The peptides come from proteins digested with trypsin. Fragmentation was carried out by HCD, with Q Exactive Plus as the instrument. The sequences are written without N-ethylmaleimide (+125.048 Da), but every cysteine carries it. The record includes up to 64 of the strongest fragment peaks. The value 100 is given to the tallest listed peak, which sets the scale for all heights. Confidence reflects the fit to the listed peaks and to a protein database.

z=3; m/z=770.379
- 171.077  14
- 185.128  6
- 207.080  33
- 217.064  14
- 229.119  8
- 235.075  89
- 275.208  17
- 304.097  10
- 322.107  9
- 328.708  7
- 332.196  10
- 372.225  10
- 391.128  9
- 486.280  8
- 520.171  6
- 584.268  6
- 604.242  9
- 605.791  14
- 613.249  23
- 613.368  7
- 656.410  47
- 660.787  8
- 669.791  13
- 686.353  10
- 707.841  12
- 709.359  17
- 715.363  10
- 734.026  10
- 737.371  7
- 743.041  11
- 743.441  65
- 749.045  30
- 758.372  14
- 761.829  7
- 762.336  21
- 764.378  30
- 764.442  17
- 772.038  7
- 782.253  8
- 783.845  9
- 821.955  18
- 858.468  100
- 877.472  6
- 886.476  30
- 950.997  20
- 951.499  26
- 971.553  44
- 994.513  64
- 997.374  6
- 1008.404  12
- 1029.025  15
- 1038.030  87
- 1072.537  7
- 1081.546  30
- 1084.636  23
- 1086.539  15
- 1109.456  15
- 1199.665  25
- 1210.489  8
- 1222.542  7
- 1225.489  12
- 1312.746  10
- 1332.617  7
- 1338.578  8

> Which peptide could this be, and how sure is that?
  M[Oxidation]SSSEEDSKIDLLDSPANVKK (prob. 0.99)

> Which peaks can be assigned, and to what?
171.077 b2-64
207.080 a2
217.064 b2-18
229.119 internal ID
235.075 b2
275.208 y2
304.097 b3-18
322.107 b3
328.708 y6^2
372.225 y7^2
391.128 b4-18
486.280 y9^2
520.171 b5-18
604.242 b11-18^2
613.249 b11^2
656.410 y6
660.787 b12-18^2
669.791 b12^2
743.441 y7
749.045 precursor-64^3
764.378 precursor-18^3
764.442 y14^2
782.253 b7
783.845 b14^2
821.955 y15^2
858.468 y8
877.472 y16-18^2
886.476 y16^2
950.997 y17^2
951.499 y17^2+i
971.553 y9
994.513 y18^2
997.374 b9
1029.025 y19-18^2
1038.030 y19^2
1072.537 y20-18^2
1081.546 y20^2
1084.636 y10
1199.665 y11
1225.489 b11
1312.746 y12
1338.578 b12

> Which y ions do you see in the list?
y2, y6, y7, y8, y9, y10, y11, y12, y14, y15, y16, y17, y18, y19 and y20.